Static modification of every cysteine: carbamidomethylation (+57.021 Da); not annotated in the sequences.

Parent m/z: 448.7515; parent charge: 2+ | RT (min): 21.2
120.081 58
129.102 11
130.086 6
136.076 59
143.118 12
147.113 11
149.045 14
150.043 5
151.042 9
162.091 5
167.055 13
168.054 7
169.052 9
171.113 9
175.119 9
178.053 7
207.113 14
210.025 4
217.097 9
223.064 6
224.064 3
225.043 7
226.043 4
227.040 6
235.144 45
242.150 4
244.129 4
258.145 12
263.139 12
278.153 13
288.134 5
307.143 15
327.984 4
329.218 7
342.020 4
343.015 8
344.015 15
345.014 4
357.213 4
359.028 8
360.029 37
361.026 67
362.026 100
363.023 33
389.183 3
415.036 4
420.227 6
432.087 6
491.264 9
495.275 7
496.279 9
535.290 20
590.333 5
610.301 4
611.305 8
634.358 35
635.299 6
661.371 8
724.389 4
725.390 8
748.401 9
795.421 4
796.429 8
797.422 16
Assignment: VYVSGLMK, 99%
Formula: C41H69N9O11S
Monoisotopic mass: 895.4837 Da
Precursor mass error: +5.3 ppm
Matched intensity: 29%
Cleavages seen: 5 of 7
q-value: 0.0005
Protein: Adipocyte plasma membrane-associated protein (APMAP, Q9HDC9)
Organism: Homo sapiens
Fragment ions: 129.102: y1-H2O; 130.086: y1-NH3; 136.076: imm(Y); 147.113: y1; 235.144: a2; 244.129: int VSG; 258.145: int SGL; 263.139: b2; 278.153: y2; 357.213: int VSGL; 389.183: int SGLM; 535.290: y5; 634.358: y6; 797.422: y7

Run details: The material is from Homo sapiens. Single-cell label-free proteomics compared human oocytes at the germinal vesicle (immature) stage with metaphase II oocytes matured in vitro or in vivo, to describe protein changes during maturation and heterogeneity of in vitro matured oocytes. Several oocytes were often taken from the same donor. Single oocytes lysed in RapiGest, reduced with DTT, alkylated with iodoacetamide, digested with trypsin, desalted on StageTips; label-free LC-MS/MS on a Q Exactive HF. Protease used: trypsin. Mass spectrometer Q Exactive HF, fragmentation HCD.